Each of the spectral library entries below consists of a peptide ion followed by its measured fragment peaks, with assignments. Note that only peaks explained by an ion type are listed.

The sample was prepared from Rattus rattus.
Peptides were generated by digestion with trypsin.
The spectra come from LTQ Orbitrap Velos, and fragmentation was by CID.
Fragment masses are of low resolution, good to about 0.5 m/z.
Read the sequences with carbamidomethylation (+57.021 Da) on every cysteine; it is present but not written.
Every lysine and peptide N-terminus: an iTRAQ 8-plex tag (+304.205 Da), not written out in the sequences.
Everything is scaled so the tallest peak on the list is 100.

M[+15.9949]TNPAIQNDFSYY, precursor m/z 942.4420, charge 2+
327.4	22	y2-18
345.4	15	y2
553.5	10	b2
667.4	58	b3
808.5	38	y6
835.6	55	b5
836.8	10	b5 13C
948.7	100	b6
1049.6	14	y8
1050.6	10	y8 13C
1076.7	61	b7
1077.5	17	b7 13C
1190.6	15	b8
1217.7	48	y10
1218.8	16	y10 13C
1305.9	14	b9
1522.0	15	b11-18
1540.0	20	b11
ID confidence: very high

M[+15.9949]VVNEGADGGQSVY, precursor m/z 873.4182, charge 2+
452.3	37	b1
551.3	36	b2
650.4	100	b3
651.4	10	b3 13C
893.6	52	b5
950.6	17	b6
1021.6	74	b7
1022.6	12	b7 13C
1096.5	25	y11
1136.6	48	b8
1137.6	13	b8 13C
1193.6	15	b9
1250.7	32	b10
1378.7	21	b11
ID confidence: very high